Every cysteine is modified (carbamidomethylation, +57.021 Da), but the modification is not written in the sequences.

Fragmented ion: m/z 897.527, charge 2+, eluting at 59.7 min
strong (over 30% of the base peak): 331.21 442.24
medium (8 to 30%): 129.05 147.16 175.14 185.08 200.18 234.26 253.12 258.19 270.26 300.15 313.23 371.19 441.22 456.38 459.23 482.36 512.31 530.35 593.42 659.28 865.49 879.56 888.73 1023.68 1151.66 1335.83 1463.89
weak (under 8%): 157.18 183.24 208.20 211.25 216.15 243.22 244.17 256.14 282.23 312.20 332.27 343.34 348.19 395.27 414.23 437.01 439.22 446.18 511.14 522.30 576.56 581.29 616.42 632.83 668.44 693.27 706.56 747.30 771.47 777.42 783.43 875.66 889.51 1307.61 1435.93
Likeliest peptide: IRPIILTTDQIAQPSK (prob. 99%)
Modified residues: none
Calculated monoisotopic mass: 1793.0411 Da
Intensity explained: 58%
Cleavages seen: 10 of 15
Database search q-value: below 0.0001
Observed mass: 1793.039 Da
Assigned peaks:
147.16 → y1 +K
234.26 → y2 +S
331.21 → y3 +P
459.23 → y4 +Q
530.35 → y5 +A
771.47 → y7 +QI
270.26 → b2 +IR
593.42 → b5 +PII
706.56 → b6 +L
1023.68 → b9 +TTD
1151.66 → b10 +Q
1335.83 → b12 +IA
668.44 → b12^2
1463.89 → b13 +Q
129.05 → y1-H2O
216.15 → y2-H2O
313.23 → y3-H2O
441.22 → y4-H2O
442.24 → y4-NH3
253.12 → b2-NH3
1435.93 → a13
512.31 → y5-H2O or b9^2
888.73 → precursor-H2O^2

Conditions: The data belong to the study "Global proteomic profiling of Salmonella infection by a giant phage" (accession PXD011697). Taxonomy: Salmonella phage SPN3US. Recorded for this sample: material: cells; medium: M9CA medium with glucose. The proteins had been digested by trypsin. Instrument: Orbitrap Fusion Lumos. Fragments were measured at unit resolution, so match them within 0.5 m/z.